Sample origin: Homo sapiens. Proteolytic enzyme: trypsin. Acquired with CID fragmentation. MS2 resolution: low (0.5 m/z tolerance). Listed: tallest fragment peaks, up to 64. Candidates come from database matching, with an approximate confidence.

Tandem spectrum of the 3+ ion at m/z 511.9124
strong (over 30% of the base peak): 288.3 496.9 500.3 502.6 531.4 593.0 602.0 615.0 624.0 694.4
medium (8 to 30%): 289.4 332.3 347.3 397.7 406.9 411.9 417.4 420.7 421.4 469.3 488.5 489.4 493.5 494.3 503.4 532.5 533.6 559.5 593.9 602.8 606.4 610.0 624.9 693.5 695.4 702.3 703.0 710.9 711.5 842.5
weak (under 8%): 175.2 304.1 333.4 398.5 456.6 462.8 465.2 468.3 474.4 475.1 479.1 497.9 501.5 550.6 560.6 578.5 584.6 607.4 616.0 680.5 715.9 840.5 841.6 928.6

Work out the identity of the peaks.
y1 +R 175.2; y3 +FF 469.3; y5 +QP 694.4; y7 +AY 928.6; y8++ +G 493.5; y10++ +QA 593.0; b5 606.4; b7 +AY 840.5; b9++ +QP 533.6; b11++ +FF 680.5; y2-H2O 304.1; b7-H2O++ 411.9; b5 13C 607.4; y5 13C 695.4

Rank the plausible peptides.
WYQAGAYQPFFR (90%)

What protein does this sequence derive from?
Neutral alpha-glucosidase C (GANC, Q8TET4), residues 632 to 643.

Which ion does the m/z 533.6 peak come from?
That's b9++ at m/z 533.6, in other words the first 9 residues (WYQAGAYQP), charge 2+.